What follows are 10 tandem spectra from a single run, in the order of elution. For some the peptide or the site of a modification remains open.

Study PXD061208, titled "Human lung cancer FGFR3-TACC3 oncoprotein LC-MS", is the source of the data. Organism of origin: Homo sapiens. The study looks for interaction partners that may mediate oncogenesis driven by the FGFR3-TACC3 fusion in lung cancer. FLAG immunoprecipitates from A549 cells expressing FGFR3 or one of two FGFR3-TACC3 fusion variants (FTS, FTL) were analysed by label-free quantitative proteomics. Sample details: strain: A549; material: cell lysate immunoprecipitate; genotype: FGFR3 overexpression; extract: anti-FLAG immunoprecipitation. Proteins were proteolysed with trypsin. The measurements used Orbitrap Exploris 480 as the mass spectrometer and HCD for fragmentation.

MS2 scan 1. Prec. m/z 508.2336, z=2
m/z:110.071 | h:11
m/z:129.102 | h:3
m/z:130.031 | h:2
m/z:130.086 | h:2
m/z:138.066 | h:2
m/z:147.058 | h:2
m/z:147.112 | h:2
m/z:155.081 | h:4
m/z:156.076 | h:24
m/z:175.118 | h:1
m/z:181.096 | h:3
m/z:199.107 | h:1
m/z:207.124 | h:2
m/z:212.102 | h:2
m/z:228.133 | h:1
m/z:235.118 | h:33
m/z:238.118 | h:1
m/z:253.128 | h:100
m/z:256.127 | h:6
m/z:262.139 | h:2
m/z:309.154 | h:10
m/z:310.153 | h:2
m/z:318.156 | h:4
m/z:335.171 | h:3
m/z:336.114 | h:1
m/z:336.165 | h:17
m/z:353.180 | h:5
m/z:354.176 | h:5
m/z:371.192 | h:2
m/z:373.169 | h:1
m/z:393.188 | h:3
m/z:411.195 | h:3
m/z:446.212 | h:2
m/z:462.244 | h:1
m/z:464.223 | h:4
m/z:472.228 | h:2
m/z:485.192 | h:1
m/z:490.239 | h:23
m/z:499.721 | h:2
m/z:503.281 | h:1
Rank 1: C[+71.0371]SNHLQDK [90%]
Fragment ions: immonium H (110.071); y1-H2O (129.102); y1-NH3 (130.086); y1 (147.112); precursor-NH3++ (499.721); a1 (147.058); y2 (262.139); y4 (503.281); y3-NH3 (373.169)

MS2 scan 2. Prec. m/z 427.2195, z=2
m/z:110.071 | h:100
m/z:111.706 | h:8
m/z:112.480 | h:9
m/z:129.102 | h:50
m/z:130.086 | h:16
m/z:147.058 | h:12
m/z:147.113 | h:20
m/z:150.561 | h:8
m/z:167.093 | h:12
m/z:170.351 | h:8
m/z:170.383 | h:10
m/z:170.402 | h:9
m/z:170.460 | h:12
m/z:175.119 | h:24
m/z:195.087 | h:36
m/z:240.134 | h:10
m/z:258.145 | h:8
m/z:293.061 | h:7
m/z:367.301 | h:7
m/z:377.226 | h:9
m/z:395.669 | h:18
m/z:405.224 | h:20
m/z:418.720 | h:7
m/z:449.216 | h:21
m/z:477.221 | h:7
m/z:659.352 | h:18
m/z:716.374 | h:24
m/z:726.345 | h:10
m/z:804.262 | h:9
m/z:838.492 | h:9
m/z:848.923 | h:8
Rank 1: HGPIC[+71.0371]QK [90%]
Fragment ions: immonium H (110.071); y1-H2O (129.102); b2 (195.087); y6 (716.374); y3 (449.216); b4 (405.224); y1 (147.113); y5 (659.352); y1-NH3 (130.086); a2 (167.093); a4 (377.226); y2-NH3 (258.145)

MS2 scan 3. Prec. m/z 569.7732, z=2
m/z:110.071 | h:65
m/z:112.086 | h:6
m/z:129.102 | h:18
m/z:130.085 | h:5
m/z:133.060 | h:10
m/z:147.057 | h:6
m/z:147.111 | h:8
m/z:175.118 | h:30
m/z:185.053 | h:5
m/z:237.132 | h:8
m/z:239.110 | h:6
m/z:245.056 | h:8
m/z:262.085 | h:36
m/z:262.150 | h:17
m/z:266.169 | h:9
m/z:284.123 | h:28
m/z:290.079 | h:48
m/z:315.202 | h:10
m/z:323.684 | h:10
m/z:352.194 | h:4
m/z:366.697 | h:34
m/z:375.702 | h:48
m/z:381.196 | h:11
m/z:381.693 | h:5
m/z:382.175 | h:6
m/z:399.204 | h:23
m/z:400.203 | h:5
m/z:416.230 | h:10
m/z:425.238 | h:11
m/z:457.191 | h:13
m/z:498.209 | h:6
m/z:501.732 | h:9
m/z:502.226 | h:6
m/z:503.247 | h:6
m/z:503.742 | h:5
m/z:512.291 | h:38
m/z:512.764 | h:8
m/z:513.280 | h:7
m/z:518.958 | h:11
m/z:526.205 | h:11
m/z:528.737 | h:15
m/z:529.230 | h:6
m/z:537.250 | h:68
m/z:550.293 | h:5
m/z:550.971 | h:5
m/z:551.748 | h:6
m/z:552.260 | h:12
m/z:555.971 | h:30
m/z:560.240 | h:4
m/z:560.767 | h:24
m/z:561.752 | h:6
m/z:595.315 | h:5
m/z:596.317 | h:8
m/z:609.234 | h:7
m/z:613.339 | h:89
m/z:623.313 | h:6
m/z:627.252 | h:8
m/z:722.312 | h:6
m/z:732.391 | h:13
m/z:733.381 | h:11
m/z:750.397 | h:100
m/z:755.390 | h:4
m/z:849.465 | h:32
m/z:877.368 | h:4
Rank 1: DC[+71.0371]VHTLHSR [90%]
Fragment ions: y6 (750.397); y5 (613.339); immonium H (110.071); b2 (290.079); y6++ (375.702); y4 (512.291); a2 (262.085); y6-H2O++ (366.697); y7 (849.465); y1 (175.118); precursor-H2O++ (560.767); y3 (399.204); y2 (262.150); y6-H2O (732.391); y3-H2O (381.196); y7++ (425.238); b4 (526.205); y7-H2O++ (416.230); b5 (627.252); y5-NH3 (596.317); internal VH (237.132); immonium R-NH3 (112.086); a4 (498.209); y8-NH3++ (503.742); internal HTL (352.194)

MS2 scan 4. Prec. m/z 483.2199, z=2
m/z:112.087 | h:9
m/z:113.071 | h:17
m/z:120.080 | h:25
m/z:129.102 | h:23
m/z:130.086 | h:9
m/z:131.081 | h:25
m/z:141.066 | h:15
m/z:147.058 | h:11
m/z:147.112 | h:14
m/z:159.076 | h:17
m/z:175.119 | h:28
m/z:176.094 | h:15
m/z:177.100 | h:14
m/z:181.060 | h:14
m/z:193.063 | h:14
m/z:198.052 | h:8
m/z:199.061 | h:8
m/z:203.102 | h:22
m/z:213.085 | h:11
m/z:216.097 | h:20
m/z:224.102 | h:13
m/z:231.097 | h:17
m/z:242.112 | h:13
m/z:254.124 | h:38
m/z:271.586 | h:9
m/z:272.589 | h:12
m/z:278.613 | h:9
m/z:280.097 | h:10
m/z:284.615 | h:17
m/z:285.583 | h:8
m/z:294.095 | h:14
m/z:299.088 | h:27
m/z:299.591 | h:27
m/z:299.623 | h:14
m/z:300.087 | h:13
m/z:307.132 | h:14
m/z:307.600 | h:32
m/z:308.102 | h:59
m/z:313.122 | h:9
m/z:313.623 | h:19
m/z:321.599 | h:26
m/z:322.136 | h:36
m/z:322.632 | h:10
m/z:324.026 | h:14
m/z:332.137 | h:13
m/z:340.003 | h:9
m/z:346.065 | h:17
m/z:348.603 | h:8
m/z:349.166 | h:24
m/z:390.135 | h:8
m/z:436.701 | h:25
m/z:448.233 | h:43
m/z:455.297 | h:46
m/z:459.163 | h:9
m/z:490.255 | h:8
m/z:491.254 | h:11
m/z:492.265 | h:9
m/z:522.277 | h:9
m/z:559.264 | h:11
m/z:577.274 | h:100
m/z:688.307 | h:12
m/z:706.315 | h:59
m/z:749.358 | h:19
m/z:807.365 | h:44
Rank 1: GTTEEVC[+71.0371]R [90%]
Fragment ions: y4 (577.274); y5 (706.315); y6 (807.365); y3 (448.233); y1 (175.119); a2 (131.081); y2 (349.166); b2 (159.076); b2-H2O (141.066); b3-H2O (242.112); y2-NH3 (332.137); y5-H2O (688.307); y4-H2O (559.264); immonium R-NH3 (112.087)

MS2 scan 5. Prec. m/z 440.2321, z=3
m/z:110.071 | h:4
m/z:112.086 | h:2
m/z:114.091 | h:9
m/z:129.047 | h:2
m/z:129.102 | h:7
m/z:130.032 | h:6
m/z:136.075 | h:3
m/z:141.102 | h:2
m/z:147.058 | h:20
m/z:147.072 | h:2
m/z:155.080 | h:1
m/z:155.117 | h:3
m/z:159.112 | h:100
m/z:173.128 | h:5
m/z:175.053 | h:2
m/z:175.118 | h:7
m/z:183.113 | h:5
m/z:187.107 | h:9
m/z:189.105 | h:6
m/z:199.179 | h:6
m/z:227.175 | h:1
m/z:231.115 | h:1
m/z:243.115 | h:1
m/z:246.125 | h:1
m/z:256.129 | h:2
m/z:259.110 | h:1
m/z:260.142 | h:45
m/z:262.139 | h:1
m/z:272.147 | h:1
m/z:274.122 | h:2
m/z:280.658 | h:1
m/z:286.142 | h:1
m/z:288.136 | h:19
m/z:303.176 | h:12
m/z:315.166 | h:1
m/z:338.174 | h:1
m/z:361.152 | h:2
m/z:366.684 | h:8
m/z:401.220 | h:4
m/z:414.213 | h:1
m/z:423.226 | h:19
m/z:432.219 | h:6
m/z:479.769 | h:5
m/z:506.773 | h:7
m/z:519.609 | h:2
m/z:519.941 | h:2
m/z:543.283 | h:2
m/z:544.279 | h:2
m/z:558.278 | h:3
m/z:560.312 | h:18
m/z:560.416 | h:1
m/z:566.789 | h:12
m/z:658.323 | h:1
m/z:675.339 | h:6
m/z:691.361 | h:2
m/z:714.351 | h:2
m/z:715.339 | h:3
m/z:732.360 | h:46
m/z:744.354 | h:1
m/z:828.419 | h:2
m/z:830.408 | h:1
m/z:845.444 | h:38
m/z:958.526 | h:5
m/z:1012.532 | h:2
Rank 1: SVC[+71.0371]LIGDKEQR [90%]
Fragment ions: a2 (159.112); y6 (732.360); internal C[+71.0371]L-CO (260.142); y7 (845.444); internal C[+71.0371]L (288.136); y7++ (423.226); y4 (560.312); y2 (303.176); y9++ (566.789); b2 (187.107); y6++ (366.684); y1 (175.118); y3 (432.219); internal LI-CO (199.179); y5 (675.339); y8 (958.526); y8++ (479.769); internal C[+71.0371]LI (401.220); y9-NH3++ (558.278); y6-NH3 (715.339); y4-NH3 (543.283); b3 (361.152); y7-NH3 (828.419); internal VC[+71.0371] (274.122); immonium R-NH3 (112.086); y6-H2O (714.351); y5++ (338.174); y4-NH3++ (272.147); internal VC[+71.0371]-CO (246.125); y4++ (280.658); internal LI (227.175)

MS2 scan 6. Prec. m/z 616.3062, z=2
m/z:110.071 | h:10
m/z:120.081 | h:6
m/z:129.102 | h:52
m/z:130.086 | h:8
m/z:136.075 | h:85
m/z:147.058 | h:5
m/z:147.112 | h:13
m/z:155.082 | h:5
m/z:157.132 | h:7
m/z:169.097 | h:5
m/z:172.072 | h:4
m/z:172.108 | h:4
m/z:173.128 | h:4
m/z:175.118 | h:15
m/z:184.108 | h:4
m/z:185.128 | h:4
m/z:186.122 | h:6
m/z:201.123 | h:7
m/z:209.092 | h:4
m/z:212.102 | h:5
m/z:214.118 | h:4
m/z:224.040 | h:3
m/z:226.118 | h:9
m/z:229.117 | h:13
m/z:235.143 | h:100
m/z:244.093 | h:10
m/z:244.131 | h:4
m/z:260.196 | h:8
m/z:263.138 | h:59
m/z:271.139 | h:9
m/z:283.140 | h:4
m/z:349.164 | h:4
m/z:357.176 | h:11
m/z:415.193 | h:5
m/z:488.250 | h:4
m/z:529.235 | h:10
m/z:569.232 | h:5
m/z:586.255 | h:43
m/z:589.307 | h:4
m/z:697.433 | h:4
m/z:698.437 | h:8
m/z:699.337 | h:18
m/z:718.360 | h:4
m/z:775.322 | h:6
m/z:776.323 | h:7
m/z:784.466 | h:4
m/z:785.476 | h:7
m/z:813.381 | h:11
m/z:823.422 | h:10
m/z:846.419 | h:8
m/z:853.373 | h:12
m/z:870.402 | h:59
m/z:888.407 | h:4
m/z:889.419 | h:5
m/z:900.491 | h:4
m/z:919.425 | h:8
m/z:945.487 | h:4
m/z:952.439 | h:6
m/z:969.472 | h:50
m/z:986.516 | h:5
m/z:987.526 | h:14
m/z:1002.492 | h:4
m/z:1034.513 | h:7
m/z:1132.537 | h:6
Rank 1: ALQAQEIEC[+71.0371]R [55%] / other [45%]
Fragment ions: y1 (175.118); y7 (919.425); a2 (157.132); b2 (185.128); y2 (349.164)

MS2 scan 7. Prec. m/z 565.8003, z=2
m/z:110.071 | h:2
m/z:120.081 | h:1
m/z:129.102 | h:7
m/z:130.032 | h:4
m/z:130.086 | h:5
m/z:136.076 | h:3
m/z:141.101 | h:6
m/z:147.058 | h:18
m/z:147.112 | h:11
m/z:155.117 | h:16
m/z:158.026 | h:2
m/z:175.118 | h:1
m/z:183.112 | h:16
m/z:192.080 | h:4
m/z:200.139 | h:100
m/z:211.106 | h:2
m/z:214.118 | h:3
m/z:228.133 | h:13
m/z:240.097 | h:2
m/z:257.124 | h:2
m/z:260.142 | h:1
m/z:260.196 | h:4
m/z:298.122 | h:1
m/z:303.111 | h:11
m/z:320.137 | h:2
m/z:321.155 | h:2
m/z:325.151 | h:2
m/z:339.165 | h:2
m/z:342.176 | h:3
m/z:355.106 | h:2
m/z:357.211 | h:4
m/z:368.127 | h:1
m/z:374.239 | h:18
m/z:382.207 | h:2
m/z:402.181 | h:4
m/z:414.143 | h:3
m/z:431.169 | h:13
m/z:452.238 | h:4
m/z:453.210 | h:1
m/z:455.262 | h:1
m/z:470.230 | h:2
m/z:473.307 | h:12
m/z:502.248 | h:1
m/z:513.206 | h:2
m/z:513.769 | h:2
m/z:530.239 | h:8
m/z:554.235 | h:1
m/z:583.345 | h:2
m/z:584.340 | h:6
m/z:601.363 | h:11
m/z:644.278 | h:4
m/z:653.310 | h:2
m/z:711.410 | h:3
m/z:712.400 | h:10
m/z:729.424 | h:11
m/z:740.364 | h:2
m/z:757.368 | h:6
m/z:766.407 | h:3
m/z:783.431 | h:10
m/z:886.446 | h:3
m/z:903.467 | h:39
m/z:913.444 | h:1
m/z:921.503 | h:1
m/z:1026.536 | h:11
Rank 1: NIC[+71.0371]QQVNIK [90%]
Fragment ions: a2 (200.139); y7 (903.467); y3 (374.239); b2 (228.133); internal C[+71.0371]QQ (431.169); y4 (473.307); y6 (729.424); internal C[+71.0371]Q (303.111); y1 (147.112); y5 (601.363); y6-NH3 (712.400); b4 (530.239); y1-H2O (129.102); y5-NH3 (584.340); b6 (757.368); y1-NH3 (130.086); y7++ (452.238); y2 (260.196); b3 (402.181); y3-NH3 (357.211); internal QVN (342.176); y7-NH3 (886.446); internal VN (214.118); internal QQ (257.124); b2-NH3 (211.106); b4-NH3 (513.206); internal QVNI (455.262)

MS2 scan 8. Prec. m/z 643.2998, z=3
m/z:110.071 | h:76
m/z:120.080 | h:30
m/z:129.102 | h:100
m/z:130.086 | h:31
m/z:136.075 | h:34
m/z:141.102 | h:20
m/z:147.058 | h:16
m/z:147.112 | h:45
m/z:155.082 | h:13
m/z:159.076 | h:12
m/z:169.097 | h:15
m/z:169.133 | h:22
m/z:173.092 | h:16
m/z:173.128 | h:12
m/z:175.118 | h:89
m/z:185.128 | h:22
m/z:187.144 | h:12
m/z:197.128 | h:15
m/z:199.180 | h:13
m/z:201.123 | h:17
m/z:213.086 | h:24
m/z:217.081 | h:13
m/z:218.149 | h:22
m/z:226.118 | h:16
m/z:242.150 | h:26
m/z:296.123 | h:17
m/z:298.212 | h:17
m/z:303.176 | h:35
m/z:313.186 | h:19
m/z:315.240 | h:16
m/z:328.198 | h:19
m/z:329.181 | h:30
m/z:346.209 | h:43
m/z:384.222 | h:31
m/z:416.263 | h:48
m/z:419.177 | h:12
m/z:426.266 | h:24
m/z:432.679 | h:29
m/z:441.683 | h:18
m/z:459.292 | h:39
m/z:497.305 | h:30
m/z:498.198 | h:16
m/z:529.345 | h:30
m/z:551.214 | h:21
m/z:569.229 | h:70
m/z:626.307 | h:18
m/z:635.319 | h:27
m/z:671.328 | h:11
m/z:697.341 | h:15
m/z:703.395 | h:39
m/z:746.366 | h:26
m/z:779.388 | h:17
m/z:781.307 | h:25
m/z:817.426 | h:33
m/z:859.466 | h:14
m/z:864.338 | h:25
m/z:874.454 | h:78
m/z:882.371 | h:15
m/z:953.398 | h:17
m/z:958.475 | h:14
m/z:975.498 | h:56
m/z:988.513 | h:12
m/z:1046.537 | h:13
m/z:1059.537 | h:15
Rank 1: GSHTDAPDTATGNC[+71.0371]LLQR [90%]
Fragment ions: y1 (175.118); y7 (874.454); immonium H (110.071); b6 (569.229); y8 (975.498); y3 (416.263); y5 (703.395); y2 (303.176); y6 (817.426); y4 (529.345); b9-H2O++ (432.679); internal LQ (242.150); b8 (781.307); b9-H2O (864.338); internal PD (213.086); b6-H2O (551.214); internal AP-CO (141.102); b9++ (441.683); b10 (953.398); internal TA (173.092); b5 (498.198); internal AP (169.097); b9 (882.371); y8-NH3 (958.475); internal TA-H2O (155.082); y9 (1046.537); internal TD (217.081); internal TG (159.076); y12-H2O++ (671.328)

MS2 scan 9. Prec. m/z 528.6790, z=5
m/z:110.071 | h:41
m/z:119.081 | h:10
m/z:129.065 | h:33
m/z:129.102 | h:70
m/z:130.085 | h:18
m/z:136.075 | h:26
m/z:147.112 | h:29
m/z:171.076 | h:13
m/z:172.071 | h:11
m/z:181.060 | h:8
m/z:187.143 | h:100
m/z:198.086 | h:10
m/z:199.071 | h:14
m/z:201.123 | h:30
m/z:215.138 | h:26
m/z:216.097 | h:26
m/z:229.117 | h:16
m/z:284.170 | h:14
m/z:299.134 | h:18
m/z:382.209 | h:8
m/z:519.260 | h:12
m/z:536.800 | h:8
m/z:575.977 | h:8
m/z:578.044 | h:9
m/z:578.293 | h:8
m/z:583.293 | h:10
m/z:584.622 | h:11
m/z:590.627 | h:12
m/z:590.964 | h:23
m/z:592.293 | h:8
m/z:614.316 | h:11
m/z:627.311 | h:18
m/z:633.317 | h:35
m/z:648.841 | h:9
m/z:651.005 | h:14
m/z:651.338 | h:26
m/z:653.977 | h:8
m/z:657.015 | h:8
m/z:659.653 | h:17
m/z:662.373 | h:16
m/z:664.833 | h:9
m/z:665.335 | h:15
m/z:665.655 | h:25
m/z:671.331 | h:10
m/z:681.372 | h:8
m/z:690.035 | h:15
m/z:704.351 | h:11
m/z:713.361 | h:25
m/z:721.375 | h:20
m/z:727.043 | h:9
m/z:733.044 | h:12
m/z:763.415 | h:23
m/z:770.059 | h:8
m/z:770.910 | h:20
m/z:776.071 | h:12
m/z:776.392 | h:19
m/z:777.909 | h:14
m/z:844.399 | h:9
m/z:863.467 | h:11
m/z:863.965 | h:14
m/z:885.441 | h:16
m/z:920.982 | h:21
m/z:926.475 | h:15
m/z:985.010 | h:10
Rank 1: TIVEEVQDGKVISSREQVHQTTR [90%]
Bond coverage: 9 of 22; Stretches of unproven order: T1-I2, V3-E4, G9-K10, S13-R23
Fragment ions: a2 (187.143); immonium H (110.071); b2 (215.138); y16++ (920.982); y12++ (721.375); y13++ (770.910); y18+++ (690.035); y15++ M+1 (863.965); y19+++ (733.044); y16+++ (614.316); y15++ (863.467); y17++ (985.010); y11++ (664.833); y17+++ (657.015); y15+++ (575.977)

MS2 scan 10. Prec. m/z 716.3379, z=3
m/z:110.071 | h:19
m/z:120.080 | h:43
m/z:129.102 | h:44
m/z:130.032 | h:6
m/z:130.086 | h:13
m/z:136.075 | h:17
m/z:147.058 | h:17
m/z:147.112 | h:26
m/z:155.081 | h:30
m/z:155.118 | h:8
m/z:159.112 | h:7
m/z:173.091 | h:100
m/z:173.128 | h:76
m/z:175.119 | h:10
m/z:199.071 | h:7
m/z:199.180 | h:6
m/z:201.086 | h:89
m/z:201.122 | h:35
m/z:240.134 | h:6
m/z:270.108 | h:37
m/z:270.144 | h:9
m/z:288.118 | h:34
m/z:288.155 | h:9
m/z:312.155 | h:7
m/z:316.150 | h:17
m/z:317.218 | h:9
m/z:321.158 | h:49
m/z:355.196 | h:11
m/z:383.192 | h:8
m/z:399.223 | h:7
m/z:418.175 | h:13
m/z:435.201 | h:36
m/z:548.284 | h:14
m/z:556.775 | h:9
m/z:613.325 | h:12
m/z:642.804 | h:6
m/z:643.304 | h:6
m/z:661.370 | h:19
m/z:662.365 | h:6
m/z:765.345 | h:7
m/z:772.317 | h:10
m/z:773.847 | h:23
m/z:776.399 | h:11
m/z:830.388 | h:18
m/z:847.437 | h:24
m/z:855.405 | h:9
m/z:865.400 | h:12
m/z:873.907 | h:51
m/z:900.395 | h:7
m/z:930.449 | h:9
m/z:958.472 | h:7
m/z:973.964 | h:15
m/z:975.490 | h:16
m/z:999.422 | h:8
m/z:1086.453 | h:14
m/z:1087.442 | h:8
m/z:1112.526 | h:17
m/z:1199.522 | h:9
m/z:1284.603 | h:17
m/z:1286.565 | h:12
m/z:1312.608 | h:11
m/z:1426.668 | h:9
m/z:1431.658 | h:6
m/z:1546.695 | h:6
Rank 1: AESISLDFGDHQADLLNC[+71.0371]K [90%]
Fragment ions: a2 (173.091); b2 (201.086); internal SI-CO (173.128); y15++ (873.907); y2 (321.158); y1-H2O (129.102); immonium F (120.080); b3-H2O (270.108); y3 (435.201); internal SI (201.122); b3 (288.118); y1 (147.112); y7 (847.437); y13++ (773.847); immonium H (110.071); y5 (661.370); y14++ (830.388); y11 (1284.603); internal SLD (316.150); y8 (975.490); y17++ (973.964); y4 (548.284); y1-NH3 (130.086); y3-NH3 (418.175); y15-NH3++ (865.400); y6 (776.399); y16++ (930.449); y9++ (556.775); internal SIS (288.155); internal SIS-H2O (270.144); b4-H2O (383.192); y13-NH3++ (765.345); y8-NH3 (958.472); y11++ M+1 (643.304); y12 (1431.658); y11++ (642.804); y13 (1546.695)